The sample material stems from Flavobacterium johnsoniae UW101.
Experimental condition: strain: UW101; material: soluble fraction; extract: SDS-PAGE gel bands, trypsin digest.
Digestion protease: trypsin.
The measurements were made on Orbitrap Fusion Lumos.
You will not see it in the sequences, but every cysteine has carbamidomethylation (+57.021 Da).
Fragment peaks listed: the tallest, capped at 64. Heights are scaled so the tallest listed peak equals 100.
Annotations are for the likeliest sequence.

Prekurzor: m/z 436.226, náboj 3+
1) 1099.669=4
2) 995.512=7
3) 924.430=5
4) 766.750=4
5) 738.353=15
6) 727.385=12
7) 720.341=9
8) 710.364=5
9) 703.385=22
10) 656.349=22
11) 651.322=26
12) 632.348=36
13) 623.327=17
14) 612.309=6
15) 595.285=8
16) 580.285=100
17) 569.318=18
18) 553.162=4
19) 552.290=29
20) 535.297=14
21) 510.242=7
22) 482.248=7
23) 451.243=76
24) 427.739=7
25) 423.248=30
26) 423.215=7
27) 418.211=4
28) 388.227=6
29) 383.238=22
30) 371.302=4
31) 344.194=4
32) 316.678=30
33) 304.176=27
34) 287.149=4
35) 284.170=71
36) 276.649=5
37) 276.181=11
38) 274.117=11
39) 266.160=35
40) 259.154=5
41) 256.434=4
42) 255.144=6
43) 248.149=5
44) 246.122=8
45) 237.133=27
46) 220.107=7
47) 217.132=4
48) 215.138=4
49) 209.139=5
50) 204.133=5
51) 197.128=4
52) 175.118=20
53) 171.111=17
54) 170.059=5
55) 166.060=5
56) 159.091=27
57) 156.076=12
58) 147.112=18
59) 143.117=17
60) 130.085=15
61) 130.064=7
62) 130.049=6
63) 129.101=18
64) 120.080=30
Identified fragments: 147.11 = y1 +K, 284.17 = y2 +H, 383.24 = y3 +V, 569.32 = y4 +W, 656.35 = y5 +S, 727.39 = y6 +A, 304.18 = b2 +RF, 451.24 = b3 +F, 580.29 = b4 +E, 651.32 = b5 +A, 738.35 = b6 +S, 924.43 = b7 +W, 129.10 = y1-H2O, 130.09 = y1-NH3, 266.16 = y2-H2O, 552.29 = y4-NH3, 276.65 = y4-NH3^2+, 710.36 = y6-NH3, 287.15 = b2-NH3, 720.34 = b6-H2O, 276.18 = a2, 423.25 = a3, 623.33 = a5, 209.14 = internal-VH-CO, 237.13 = internal-VH, 246.12 = internal-SW-CO, 274.12 = internal-SW, 423.22 = internal-WVH, 510.24 = internal-SWVH, 120.08 = imm. F, 159.09 = imm. W
Plausible peptides:
#1 RFFEASWVHK [0.99]
Chemical formula: C63H87N17O14
Monoisotopic mass: 1305.6618 Da
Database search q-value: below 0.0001